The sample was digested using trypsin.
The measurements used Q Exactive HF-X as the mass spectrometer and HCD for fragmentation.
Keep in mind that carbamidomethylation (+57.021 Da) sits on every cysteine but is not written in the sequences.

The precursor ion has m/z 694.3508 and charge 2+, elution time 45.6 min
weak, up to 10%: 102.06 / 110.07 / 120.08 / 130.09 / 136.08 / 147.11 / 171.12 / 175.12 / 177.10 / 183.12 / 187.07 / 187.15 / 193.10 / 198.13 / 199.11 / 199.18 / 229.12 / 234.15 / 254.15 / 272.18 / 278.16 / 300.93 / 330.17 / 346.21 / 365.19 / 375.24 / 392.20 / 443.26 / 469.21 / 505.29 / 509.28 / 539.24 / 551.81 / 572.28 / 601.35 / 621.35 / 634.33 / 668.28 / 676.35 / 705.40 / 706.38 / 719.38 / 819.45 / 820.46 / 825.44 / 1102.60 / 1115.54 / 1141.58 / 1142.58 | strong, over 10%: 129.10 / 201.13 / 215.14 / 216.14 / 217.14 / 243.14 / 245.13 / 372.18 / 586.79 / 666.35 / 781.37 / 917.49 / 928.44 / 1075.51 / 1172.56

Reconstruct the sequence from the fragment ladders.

The neutral mass is 1386.687 Da for the 2+ precursor at m/z 694.3508.

y series, C-terminal end first, starting from the mass of water plus a proton (19.018):
y1 147.11: +128.09 = K
y2 278.16: +131.05 = M
y4 539.24: +261.08 = a mass that would fit C(+57.02) + T, or M(+15.99) + N
y5 668.28: +129.04 = E
y6 781.37: +113.09 = L/I
y7 928.44: +147.07 = F
y8 1075.51: +147.07 = F
y9 1172.56: +97.05 = P
MH+ minus the last y ion: 215.13 = a mass that would fit K + S

These steps get as far as <gap 215.13>PFFLE<gap 261.08>MK, leaving the gaps open. Read L as L or I.

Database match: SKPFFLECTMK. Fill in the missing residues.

- SK: calculated 215.127, observed 215.13
- C(cam)T: calculated 261.078, observed 261.08
Calculated mass 1386.668 Da; observed 1386.687 Da.

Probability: 99%
Peak identities: 102.06: E immonium, 120.08: F immonium, 129.10: y1-H2O, 130.09: y1-NH3, 147.11: y1, 198.13: b2-H2O, 199.11: b2-NH3, 216.14: b2, 278.16: y2, 392.20: internal PFF, 505.29: internal PFFL, 539.24: y4, 586.79: y9²⁺, 634.33: internal PFFLE, 668.28: y5, 781.37: y6, 928.44: y7, 1075.51: y8, 1172.56: y9